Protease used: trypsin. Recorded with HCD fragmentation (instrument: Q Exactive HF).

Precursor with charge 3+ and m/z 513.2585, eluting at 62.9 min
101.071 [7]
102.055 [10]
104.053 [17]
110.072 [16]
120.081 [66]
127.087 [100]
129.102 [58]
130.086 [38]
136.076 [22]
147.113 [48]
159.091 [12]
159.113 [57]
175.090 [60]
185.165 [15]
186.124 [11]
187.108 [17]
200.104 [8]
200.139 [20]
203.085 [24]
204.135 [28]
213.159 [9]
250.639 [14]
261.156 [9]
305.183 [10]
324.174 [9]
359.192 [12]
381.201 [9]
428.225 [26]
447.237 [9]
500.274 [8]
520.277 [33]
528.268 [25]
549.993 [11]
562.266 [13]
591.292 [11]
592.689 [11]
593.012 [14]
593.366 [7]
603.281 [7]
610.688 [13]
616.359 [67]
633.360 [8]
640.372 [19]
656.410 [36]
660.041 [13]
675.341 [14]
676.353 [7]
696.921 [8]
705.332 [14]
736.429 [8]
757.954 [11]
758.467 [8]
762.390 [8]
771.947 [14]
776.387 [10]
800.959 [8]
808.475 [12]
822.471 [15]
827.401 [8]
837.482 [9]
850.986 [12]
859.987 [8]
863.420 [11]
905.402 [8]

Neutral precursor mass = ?
1536.754 Da, i.e. (m/z − 1.00728) × 3.

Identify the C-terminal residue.
Lysine, i.e. K.

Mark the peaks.
147.113: y1 +K
261.156: y2 +N
447.237: y3 +W
562.266: y4 +D
776.387: y6 +TI
381.201: b3 +RHS
528.268: b4 +F
675.341: b5 +F
863.420: b7 +ST
129.102: y1-H2O
130.086: y1-NH3
500.274: a4
110.072: immonium H
120.081: immonium F
159.091: immonium W

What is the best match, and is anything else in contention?
RHSFFSTIDWNK - very high, 99%

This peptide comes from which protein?
Ribosomal protein S6 kinase alpha-3 (Rps6ka3, P18654), residues 323 to 334.